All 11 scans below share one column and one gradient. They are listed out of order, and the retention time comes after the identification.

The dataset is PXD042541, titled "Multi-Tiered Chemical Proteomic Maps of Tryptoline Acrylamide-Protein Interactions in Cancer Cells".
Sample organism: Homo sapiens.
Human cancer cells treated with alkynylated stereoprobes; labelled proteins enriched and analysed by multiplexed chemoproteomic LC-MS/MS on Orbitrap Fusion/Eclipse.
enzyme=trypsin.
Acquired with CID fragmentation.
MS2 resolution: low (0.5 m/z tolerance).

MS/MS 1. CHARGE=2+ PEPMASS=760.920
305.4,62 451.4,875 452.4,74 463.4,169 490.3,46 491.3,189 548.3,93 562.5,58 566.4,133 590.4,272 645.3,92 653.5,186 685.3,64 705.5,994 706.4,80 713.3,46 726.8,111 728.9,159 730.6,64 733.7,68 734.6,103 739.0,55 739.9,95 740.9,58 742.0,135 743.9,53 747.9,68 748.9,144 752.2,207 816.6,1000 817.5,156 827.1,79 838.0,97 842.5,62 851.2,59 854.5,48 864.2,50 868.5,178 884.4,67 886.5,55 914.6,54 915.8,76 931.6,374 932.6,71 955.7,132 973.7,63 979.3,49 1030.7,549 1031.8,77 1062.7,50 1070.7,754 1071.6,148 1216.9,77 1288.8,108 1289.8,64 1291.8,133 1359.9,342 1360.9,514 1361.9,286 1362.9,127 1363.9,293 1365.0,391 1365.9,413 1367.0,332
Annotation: 816.6 (y4); 705.5 (b3); 451.4 (y1); 1070.7 (b6); 1030.7 (y6); 931.6 (y5); 590.4 (b2); 752.2 (precursor-H2O²⁺); 491.3 (b1); 653.5 (y3); 868.5 (b4); 463.4 (a1); 817.5 (y4 13C); 1071.6 (b6 13C); 566.4 (y2); 955.7 (b5); 706.4 (b3 13C); 1031.8 (y6 13C); 452.4 (y1 13C); 932.6 (y5 13C); 562.5 (a2); 914.6 (y5-NH3)
Top candidate: [+304.2071]-WVDYSDK[+304.2071]
Estimated probability: 0.99
Next best: n/a
Eluted at 58.5 min

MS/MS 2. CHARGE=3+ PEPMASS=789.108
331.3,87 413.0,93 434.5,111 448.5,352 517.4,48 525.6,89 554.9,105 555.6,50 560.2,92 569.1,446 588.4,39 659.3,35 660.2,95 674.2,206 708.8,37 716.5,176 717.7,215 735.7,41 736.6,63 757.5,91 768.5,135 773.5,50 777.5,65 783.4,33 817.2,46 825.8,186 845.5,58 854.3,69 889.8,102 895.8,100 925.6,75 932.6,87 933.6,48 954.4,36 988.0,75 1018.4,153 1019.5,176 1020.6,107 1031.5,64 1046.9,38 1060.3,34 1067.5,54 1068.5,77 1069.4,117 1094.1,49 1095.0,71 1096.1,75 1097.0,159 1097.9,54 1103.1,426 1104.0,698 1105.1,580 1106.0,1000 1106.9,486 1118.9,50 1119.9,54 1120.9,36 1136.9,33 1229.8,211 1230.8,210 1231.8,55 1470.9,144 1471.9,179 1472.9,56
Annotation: 569.1 (b6²⁺); 448.5 (b3²⁺); 717.7 (b9²⁺); 1229.8 (y13); 674.2 (b8²⁺); 825.8 (b11²⁺); 1019.5 (y11); 716.5 (y8); 1018.4 (b16²⁺); 1470.9 (y16); 1020.6 (y11 13C); 889.8 (b13²⁺); 895.8 (b3); 413.0 (b2²⁺); 560.2 (b6-H2O²⁺); 525.6 (b5²⁺); 331.3 (y3); 932.6 (y10); 988.0 (y18²⁺); 854.3 (b12²⁺); 1119.9 (b6-NH3); 933.6 (y10 13C); 517.4 (y5); 588.4 (y6); 1046.9 (b17²⁺); 1120.9 (b6-NH3 13C); 1136.9 (b6); 783.4 (precursor-H2O³⁺)
Top candidate: [+304.2071]-SK[+304.2071]APGSPLSSEGAAGEGVR
Estimated probability: 0.99
Next best: n/a
Eluted at 30.2 min

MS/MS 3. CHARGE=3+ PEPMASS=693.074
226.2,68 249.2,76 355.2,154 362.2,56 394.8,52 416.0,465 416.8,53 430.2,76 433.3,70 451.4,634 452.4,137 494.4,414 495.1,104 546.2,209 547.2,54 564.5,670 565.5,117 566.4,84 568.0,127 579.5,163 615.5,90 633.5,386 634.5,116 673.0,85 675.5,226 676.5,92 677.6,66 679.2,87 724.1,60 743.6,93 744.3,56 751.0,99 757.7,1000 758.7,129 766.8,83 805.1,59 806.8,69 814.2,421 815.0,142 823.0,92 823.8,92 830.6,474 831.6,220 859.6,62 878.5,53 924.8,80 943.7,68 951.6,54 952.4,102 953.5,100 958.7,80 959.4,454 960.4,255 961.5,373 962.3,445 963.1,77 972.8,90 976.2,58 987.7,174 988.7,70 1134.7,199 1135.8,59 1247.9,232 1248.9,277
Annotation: 757.7 (b10²⁺); 564.5 (y2); 451.4 (y1); 830.6 (y4); 416.0 (y4²⁺); 814.2 (b11²⁺); 494.4 (b6²⁺); 633.5 (b3); 1247.9 (b8); 675.5 (y3-H2O); 831.6 (y4 13C); 546.2 (y6²⁺); 1134.7 (b7); 987.7 (b6); 452.4 (y1 13C); 568.0 (b7²⁺); 565.5 (y2 13C); 634.5 (b3 13C); 823.0 (y11²⁺); 615.5 (b3-H2O or b8-H2O²⁺); 766.8 (y10²⁺); 433.3 (b1); 988.7 (b6 13C); 226.2 (y1²⁺); 943.7 (y5); 805.1 (b11-H2O²⁺); 1135.8 (b7 13C)
Top candidate: [+304.2071]-QISPQEFIHELK[+304.2071]
Estimated probability: 0.99
Next best: n/a
Eluted at 100.2 min

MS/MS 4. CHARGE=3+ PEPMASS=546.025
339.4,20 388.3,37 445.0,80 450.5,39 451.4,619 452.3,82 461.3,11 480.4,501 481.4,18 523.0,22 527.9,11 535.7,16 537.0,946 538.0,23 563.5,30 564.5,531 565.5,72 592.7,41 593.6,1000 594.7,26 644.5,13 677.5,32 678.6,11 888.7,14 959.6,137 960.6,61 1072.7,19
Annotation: 593.6 (b8²⁺); 537.0 (b7²⁺); 451.4 (y1); 564.5 (y2); 480.4 (b6²⁺); 959.6 (b6); 452.3 (y1 13C); 445.0 (b5²⁺); 565.5 (y2 13C); 960.6 (b6 13C); 677.5 (y3); 339.4 (y3²⁺); 1072.7 (b7); 888.7 (b5); 644.5 (b3); 678.6 (y3 13C)
Top candidate: [+304.2071]-LLIDEAILK[+304.2071]
Estimated probability: 0.99
Next best: n/a
Eluted at 132.4 min

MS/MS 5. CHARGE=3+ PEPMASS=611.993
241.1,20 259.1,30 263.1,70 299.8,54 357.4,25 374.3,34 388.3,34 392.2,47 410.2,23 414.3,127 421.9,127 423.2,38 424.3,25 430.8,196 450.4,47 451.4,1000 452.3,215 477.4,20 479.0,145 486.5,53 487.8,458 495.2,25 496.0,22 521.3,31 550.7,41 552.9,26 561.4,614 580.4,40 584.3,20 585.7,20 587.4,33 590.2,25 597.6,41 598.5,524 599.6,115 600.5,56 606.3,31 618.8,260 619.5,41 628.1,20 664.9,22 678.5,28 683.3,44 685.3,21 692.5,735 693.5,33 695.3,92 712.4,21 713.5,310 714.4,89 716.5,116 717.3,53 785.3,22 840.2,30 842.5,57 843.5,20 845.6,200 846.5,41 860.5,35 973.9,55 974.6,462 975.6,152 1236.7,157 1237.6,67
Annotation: 451.4 (y1); 692.5 (b8²⁺); 561.4 (b6²⁺); 598.5 (y2); 974.6 (b5); 487.8 (b5²⁺); 713.5 (y3); 618.8 (b7²⁺); 845.6 (b4); 430.8 (y4²⁺); 1236.7 (b7); 975.6 (b5 13C); 479.0 (b5-H2O²⁺); 414.3 (b4-H2O²⁺); 421.9 (y4-H2O²⁺); 716.5 (b3); 599.6 (y2 13C); 714.4 (y3 13C); 1237.6 (b7 13C); 842.5 (y4-H2O); 299.8 (y2²⁺); 717.3 (b3 13C); 846.5 (b4 13C); 580.4 (y2-H2O); 860.5 (y4); 587.4 (a2); 843.5 (y4-H2O 13C)
Top candidate: [+304.2071]-FYTEEFDFK[+304.2071]
Estimated probability: 0.99
Next best: n/a
Eluted at 113.5 min

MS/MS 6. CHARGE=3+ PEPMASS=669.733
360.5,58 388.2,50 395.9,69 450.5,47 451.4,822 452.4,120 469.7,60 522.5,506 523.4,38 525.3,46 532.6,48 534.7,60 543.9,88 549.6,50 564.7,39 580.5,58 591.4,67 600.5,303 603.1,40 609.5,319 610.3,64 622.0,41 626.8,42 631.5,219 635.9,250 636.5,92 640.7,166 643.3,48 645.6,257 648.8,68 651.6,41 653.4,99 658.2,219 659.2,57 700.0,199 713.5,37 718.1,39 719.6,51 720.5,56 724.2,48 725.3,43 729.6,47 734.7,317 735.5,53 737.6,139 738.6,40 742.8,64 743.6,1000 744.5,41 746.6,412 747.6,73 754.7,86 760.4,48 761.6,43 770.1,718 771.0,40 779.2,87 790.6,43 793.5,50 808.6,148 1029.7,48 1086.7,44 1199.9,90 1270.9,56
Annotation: 743.6 (b12²⁺); 451.4 (y1); 770.1 (b13-H2O²⁺); 522.5 (y2); 746.6 (b4); 609.5 (y3); 734.7 (b12-H2O²⁺); 600.5 (b9²⁺); 645.6 (b3); 635.9 (b10²⁺); 631.5 (y10²⁺); 700.0 (b11²⁺); 808.6 (y5); 737.6 (y4); 452.4 (y1 13C); 1199.9 (b9); 543.9 (b8²⁺); 779.2 (b13²⁺ or y13-H2O²⁺); 747.6 (b4 13C); 610.3 (y3 13C); 1270.9 (b10); 720.5 (y4-NH3); 719.6 (y4-H2O); 1029.7 (b7); 532.6 (b2); 1086.7 (b8); 790.6 (y5-H2O); 523.4 (y2 13C)
Top candidate: [+304.2071]-QVITPGEGIAQSAK[+304.2071]
Estimated probability: 0.99
Next best: n/a
Eluted at 56.7 min

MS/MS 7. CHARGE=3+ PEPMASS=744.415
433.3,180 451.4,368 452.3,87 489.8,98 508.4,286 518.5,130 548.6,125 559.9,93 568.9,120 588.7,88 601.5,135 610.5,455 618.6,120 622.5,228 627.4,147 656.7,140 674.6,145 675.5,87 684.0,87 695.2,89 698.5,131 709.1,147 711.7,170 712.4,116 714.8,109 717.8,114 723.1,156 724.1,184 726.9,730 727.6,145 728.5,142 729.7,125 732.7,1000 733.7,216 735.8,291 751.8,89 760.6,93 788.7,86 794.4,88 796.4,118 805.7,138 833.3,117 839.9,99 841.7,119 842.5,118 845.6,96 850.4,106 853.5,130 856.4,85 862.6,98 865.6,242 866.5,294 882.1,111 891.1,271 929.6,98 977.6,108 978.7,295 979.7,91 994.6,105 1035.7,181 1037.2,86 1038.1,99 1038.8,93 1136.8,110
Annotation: 610.5 (b9-H2O²⁺); 451.4 (y1); 978.7 (b6); 866.5 (y5); 508.4 (y2); 891.1 (b14²⁺ or y14-H2O²⁺); 865.6 (b5); 622.5 (y3); 1035.7 (b7); 627.4 (y9²⁺); 805.7 (b12²⁺); 518.5 (b7²⁺); 548.6 (y7²⁺); 568.9 (b8²⁺); 977.6 (y6-NH3); 994.6 (y6); 862.6 (b13²⁺); 979.7 (b6 13C); 452.3 (y1 13C)
Top candidate: [+304.2071]-QFTLALGTTQDENGK[+304.2071]
Estimated probability: 0.99
Next best: n/a
Eluted at 85.6 min

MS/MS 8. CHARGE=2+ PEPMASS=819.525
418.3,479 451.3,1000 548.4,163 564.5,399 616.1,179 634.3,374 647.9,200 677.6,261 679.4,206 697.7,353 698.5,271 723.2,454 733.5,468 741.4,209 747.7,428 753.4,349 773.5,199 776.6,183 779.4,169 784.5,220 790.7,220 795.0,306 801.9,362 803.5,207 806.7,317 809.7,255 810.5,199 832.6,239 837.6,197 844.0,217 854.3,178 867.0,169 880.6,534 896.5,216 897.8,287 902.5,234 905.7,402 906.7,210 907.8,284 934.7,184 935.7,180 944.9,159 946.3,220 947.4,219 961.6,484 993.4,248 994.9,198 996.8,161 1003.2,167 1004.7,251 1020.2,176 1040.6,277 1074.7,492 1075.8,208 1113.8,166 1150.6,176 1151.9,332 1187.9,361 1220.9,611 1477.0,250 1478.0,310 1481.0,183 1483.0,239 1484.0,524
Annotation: 451.3 (y1); 1220.9 (y8); 1074.7 (b7); 961.6 (b6); 418.3 (b1); 733.5 (b4); 905.7 (y5); 564.5 (y2); 634.3 (b3); 1187.9 (b8); 806.7 (y4); 677.6 (y3); 1004.7 (y6); 832.6 (b5); 906.7 (y5 13C); 1075.8 (b7 13C)
Top candidate: [+304.2071]-ISEVVELLK[+304.2071]
Estimated probability: 0.99
Next best: n/a
Eluted at 142.9 min

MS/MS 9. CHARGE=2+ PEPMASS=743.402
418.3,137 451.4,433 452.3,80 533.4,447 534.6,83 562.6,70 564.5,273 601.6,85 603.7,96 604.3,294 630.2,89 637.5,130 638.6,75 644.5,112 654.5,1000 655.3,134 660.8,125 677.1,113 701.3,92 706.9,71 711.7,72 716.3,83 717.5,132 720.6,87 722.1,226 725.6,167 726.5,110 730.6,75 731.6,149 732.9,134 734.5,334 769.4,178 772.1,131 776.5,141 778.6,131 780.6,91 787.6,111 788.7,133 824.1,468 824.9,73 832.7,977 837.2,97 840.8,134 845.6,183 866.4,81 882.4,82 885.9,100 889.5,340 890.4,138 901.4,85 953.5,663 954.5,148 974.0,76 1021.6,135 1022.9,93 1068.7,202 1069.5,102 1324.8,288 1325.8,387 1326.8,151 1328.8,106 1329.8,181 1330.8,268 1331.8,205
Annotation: 654.5 (y6); 832.7 (b5); 953.5 (y9); 533.4 (b2); 734.5 (precursor-H2O²⁺); 604.3 (b3); 1068.7 (y10); 769.4 (y7); 954.5 (y9 13C); 418.3 (b1); 655.3 (y6 13C); 717.5 (b4); 534.6 (b2 13C); 882.4 (y8)
Top candidate: [+304.2071]-LDALDSFGSTR
Estimated probability: 0.99
Next best: n/a
Eluted at 79.5 min

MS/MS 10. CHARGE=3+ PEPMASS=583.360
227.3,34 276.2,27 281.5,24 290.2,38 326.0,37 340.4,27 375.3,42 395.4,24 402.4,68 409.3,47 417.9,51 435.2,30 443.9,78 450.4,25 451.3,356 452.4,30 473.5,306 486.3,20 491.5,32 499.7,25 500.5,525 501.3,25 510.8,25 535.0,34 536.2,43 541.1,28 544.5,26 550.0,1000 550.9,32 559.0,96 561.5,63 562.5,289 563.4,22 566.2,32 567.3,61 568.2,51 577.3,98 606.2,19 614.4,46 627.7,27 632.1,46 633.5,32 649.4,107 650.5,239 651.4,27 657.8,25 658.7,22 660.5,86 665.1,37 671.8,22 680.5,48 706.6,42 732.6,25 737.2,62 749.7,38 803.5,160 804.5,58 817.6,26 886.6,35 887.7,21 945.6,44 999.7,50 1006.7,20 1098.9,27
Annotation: 550.0 (b7²⁺); 500.5 (b6²⁺); 451.3 (y1); 562.5 (y2-NH3); 650.5 (y3); 649.4 (b9²⁺); 577.3 (precursor-H2O³⁺); 660.5 (b3); 443.9 (b5²⁺); 999.7 (b6); 749.7 (y4); 886.6 (b5); 633.5 (y3-NH3); 452.4 (y1 13C); 651.4 (y3 13C); 1098.9 (b7); 563.4 (y2-NH3 13C); 887.7 (b5 13C)
Top candidate: [+304.2071]-LNQPELVAQK[+304.2071]
Estimated probability: 0.99
Next best: n/a
Eluted at 58.2 min

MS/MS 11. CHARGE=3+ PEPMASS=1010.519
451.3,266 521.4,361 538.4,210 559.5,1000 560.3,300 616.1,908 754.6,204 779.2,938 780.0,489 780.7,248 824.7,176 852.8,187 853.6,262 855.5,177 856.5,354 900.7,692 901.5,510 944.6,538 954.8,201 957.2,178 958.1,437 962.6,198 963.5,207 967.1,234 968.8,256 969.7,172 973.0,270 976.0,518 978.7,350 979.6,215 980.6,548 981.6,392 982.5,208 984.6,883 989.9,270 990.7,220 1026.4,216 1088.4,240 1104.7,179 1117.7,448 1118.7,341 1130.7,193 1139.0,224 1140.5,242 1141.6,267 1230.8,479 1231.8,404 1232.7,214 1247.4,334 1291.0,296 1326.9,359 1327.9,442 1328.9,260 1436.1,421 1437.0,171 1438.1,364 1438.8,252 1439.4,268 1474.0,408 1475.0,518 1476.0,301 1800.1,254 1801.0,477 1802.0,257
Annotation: 559.5 (b7²⁺); 779.2 (b11²⁺); 616.1 (b8²⁺); 900.7 (y13²⁺); 980.6 (b6); 1230.8 (b8); 1801.0 (b13); 1117.7 (b7); 1327.9 (b9); 1474.0 (y10); 1231.8 (b8 13C); 981.6 (b6 13C); 521.4 (b2); 1326.9 (y9); 1118.7 (b7 13C); 451.3 (y1); 853.6 (a5); 1328.9 (b9 13C); 1802.0 (b13 13C); 968.8 (y6); 1800.1 (y13); 1088.4 (b16²⁺); 1139.0 (b17²⁺); 538.4 (y2); 754.6 (y4); 962.6 (b6-H2O); 852.8 (b12²⁺); 957.2 (y14²⁺); 855.5 (y5); 969.7 (y6 13C)
Top candidate: [+304.2071]-TDVC[+57.0215]TVHLPNDFPTC[+57.0215]LTSESK[+304.2071]
Estimated probability: 0.99
Next best: n/a
Eluted at 95.5 min